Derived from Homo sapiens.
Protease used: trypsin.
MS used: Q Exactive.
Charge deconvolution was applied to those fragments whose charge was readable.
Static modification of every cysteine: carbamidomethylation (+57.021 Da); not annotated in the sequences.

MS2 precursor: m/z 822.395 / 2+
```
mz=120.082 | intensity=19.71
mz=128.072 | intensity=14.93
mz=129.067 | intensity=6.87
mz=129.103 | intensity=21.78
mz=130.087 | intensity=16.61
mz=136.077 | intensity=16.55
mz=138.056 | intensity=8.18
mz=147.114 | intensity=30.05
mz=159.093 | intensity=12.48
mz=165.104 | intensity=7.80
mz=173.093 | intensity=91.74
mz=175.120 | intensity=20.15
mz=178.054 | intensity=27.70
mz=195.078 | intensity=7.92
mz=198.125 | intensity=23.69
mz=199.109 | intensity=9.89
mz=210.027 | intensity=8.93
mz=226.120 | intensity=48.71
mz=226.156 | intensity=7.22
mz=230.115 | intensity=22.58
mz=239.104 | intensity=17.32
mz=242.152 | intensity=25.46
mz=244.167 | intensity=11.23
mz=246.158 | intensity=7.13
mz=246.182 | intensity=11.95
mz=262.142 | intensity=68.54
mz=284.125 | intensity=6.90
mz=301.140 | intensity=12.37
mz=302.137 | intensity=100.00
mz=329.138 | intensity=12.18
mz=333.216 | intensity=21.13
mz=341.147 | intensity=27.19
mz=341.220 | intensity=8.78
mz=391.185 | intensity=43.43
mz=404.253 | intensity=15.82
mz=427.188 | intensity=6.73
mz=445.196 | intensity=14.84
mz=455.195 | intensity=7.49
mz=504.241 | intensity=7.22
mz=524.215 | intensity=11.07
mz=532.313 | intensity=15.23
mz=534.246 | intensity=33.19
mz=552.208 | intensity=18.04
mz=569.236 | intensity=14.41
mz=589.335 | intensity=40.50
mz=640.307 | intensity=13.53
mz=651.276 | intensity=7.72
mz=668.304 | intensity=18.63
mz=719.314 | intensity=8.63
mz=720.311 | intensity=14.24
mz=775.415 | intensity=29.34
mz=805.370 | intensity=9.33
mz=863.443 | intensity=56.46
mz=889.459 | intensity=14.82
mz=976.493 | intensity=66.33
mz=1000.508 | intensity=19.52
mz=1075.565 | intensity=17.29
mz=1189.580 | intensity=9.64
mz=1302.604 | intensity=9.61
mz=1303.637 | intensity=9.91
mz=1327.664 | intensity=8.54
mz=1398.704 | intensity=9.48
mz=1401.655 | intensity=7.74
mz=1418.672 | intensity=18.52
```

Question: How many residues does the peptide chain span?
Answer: The peptide has 16 residues.

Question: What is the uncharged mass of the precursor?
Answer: Neutral mass = 2 × (m/z − 1.00728) = 1642.775 Da.

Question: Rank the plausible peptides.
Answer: PQDNNVSNWGGAASVK
Match confidence: confident
Close rivals: none found

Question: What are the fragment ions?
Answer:
129.103 → y1-18
130.087 → y1-17
147.114 → y1
159.093 → imm W
198.125 → a2
226.120 → b2
230.115 → int AAS
246.182 → y2
333.216 → y3
341.147 → b3
404.253 → y4
455.195 → b4
532.313 → y6
552.208 → b5-17
569.236 → b5
589.335 → y7
640.307 → a6
651.276 → b6-17
668.304 → b6
775.415 → y8
889.459 → y9
976.493 → y10
1075.565 → y11
1303.637 → y13
1401.655 → y14-17
1418.672 → y14